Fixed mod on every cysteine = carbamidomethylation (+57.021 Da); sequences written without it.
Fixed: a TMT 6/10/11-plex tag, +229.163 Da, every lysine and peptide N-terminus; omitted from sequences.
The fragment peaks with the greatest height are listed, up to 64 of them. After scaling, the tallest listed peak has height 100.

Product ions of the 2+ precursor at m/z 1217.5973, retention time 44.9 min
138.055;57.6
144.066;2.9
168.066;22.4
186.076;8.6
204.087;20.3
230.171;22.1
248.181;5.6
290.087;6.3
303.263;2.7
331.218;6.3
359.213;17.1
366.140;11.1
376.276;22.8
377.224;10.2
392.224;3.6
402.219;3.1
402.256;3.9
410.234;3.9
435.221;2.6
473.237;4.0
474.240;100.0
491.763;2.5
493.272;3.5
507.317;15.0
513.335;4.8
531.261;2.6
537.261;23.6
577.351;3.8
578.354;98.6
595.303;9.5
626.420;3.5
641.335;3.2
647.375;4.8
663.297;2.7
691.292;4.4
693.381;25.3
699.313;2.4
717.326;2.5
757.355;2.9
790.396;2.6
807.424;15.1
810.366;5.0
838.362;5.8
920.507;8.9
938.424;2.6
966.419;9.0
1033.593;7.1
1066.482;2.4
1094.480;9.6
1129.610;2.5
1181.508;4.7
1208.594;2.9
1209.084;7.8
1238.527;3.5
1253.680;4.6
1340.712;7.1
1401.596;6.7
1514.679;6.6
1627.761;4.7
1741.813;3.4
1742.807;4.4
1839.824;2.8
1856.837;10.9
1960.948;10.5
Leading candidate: EN[Deamidated]GCFQQSGYLLNN[Deamidated]AMK (99%)
Modified residues: deamidation on N2 and deamidation on N14
Calculated mass: 2433.1710 Da
Share of listed intensity explained: 66%
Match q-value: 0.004
Protein's organism: Mus musculus
Precursor neutral mass: 2433.180 Da
Annotation: 230.171 intact tag; 331.218 a1+; 359.213 b1+; 376.276 y1+; 474.240 b2+; 507.317 y2+; 531.261 b3+; 578.354 y3+; 663.297 a4+; 691.292 b4+; 693.381 y4+; 790.396 y5-NH3+; 807.424 y5+; 810.366 a5+; 838.362 b5+; 920.507 y6+; 938.424 a6+; 966.419 b6+; 1033.593 y7+; 1066.482 a7+; 1094.480 b7+; 1181.508 b8+; 1208.594 parent-H2O++; 1209.084 parent-NH3++; 1238.527 b9+; 1253.680 y9+; 1340.712 y10+; 1401.596 b10+; 1514.679 b11+; 1627.761 b12+; 1741.813 b13+; 1742.807 b13+ isotope; 1839.824 b14-NH3+; 1856.837 b14+; 1960.948 y15+

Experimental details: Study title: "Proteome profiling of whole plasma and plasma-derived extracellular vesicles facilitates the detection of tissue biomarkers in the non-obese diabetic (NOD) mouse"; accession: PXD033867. This sample is of Mus musculus origin. Plasma from pre-diabetic NOD mice (a type 1 diabetes model) was profiled as whole depleted plasma and as plasma-derived extracellular vesicle fractions. The aim was to test whether parallel analysis increases proteome depth and helps find tissue-enriched proteins. Sample details: strain: NOD; fraction: HiRIEF fraction 02. Proteins were digested with trypsin. The spectra come from Q Exactive HF, and fragmentation was by HCD.